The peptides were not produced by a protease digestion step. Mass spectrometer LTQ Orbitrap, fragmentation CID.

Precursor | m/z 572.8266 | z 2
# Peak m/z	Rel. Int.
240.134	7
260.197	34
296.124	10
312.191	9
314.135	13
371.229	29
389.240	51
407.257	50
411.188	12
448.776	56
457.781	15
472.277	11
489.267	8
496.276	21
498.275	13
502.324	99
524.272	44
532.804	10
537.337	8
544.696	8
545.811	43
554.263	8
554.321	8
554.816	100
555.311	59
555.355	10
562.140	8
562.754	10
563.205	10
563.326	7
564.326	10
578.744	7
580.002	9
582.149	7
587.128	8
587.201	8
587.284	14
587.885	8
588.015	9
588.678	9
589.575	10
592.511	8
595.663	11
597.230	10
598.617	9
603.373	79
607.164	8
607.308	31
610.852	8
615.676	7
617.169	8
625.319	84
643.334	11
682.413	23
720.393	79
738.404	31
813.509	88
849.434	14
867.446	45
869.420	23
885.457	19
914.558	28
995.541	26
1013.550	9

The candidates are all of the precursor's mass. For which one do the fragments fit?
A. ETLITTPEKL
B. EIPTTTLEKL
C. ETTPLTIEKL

The peptide is ETTPLTIEKL (C). Tally of matched b and y ions: 6 for A, 7 for B and 11 for C.

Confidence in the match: 0.99
Fragment annotation:
mz,ion
260.20,y2
312.19,internal-TPL
314.14,b3-H2O
371.23,y3-H2O
389.24,y3
407.26,y7++
411.19,b4-H2O
448.78,y8-H2O++
457.78,y8++
472.28,internal-TIEK
498.28,b9-H2O++
502.32,y4
524.27,b5-H2O
554.32,internal-PLTIE
603.37,y5
625.32,b6-H2O
643.33,b6
682.41,internal-PLTIEK
738.40,b7-H2O
813.51,y7
867.45,b8-H2O
885.46,b8
914.56,y8
995.54,b9-H2O
1013.55,b9